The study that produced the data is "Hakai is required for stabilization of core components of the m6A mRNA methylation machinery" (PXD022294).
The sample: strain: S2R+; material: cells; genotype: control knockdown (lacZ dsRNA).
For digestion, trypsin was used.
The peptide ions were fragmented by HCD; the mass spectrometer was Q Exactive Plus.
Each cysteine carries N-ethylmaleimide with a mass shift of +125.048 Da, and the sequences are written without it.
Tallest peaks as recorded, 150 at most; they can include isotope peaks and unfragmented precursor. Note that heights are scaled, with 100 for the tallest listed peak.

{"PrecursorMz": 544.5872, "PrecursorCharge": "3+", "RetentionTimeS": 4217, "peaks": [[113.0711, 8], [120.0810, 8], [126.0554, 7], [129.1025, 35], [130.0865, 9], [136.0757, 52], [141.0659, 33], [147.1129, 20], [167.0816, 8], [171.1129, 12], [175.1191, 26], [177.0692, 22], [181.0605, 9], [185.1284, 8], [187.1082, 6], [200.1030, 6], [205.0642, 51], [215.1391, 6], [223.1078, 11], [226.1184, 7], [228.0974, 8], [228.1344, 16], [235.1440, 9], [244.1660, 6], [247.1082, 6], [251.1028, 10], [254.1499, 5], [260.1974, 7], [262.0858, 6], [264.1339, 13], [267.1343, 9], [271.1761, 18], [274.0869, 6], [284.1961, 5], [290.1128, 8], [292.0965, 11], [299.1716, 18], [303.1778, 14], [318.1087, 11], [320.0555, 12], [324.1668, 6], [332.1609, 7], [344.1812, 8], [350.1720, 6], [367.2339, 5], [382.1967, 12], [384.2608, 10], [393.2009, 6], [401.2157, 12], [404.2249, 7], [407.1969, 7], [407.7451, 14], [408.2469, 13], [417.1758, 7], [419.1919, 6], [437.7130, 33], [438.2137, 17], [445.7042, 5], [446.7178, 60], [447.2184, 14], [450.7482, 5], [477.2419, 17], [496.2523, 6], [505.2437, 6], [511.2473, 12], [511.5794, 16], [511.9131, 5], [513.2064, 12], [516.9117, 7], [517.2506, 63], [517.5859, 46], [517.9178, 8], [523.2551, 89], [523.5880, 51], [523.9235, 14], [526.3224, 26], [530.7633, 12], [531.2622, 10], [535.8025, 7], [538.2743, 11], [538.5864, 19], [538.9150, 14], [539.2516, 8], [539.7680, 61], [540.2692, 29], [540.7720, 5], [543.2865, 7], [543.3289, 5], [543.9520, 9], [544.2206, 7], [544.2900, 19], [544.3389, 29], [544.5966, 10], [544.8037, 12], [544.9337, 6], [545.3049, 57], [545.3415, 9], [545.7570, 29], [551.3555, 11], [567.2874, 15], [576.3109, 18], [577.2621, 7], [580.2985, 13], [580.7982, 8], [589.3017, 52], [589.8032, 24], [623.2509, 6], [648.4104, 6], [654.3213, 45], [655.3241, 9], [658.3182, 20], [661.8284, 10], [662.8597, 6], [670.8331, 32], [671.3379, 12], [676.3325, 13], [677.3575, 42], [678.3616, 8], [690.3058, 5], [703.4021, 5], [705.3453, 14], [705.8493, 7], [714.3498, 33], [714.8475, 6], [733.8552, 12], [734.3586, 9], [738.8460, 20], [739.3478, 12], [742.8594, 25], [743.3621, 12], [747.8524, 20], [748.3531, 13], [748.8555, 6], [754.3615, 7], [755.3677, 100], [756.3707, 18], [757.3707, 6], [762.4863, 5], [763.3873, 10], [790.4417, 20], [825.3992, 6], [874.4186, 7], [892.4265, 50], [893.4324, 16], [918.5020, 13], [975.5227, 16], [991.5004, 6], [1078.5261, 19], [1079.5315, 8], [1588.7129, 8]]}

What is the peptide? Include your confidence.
{"M[Oxidation]GSYVSVHTSYTQR": "almost certain, 99%"}

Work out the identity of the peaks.
136.0757 → imm. Y
141.0659 → b2-CH4SO
175.1191 → y1
177.0692 → a2
187.1082 → internal-VS
205.0642 → b2
223.1078 → internal-SY-CO
228.0974 → b3-CH4SO
251.1028 → internal-SY
274.0869 → b3-H2O
292.0965 → b3
303.1778 → y2
324.1668 → internal-SVH
332.1609 → internal-SYV-H2O
350.1720 → internal-SYV
404.2249 → y3
437.7130 → y7-H2O 2+
438.2137 → y7-H2O 2+ M+1
446.7178 → y7 2+
447.2184 → y7 2+ M+1
496.2523 → y8 2+
523.2551 → precursor-CH4SO 3+
523.5880 → precursor-CH4SO 3+ M+1
523.9235 → precursor-CH4SO 3+ M+2
530.7633 → y9-H2O 2+
531.2622 → y9-H2O 2+ M+1
538.5864 → precursor-H2O 3+
539.7680 → y9 2+
540.2692 → y9 2+ M+1
540.7720 → y9 2+ M+2
567.2874 → y4
577.2621 → b6-CH4SO
580.2985 → y10-H2O 2+
580.7982 → y10-H2O 2+ M+1
589.3017 → y10 2+
589.8032 → y10 2+ M+1
623.2509 → b6-H2O
654.3213 → y5
655.3241 → y5 M+1
661.8284 → y11-H2O 2+
670.8331 → y11 2+
671.3379 → y11 2+ M+1
676.3325 → b7-CH4SO
705.3453 → y12-H2O 2+
705.8493 → y12-H2O 2+ M+1
714.3498 → y12 2+
714.8475 → y12 2+ M+1
733.8552 → y13-H2O 2+
734.3586 → y13-H2O 2+ M+1
742.8594 → y13 2+
743.3621 → y13 2+ M+1
755.3677 → y6
756.3707 → y6 M+1
757.3707 → y6 M+2
874.4186 → y7-H2O
892.4265 → y7
893.4324 → y7 M+1
991.5004 → y8
1078.5261 → y9
1079.5315 → y9 M+1
Probably co-isolated: LGGALTVSSQR [z=2] - b2 171.1129, b3 228.1344, b4 299.1716, y4 477.2419, y5 576.3109, y6 677.3575, y7 790.4417, y9 918.5020, y10 975.5227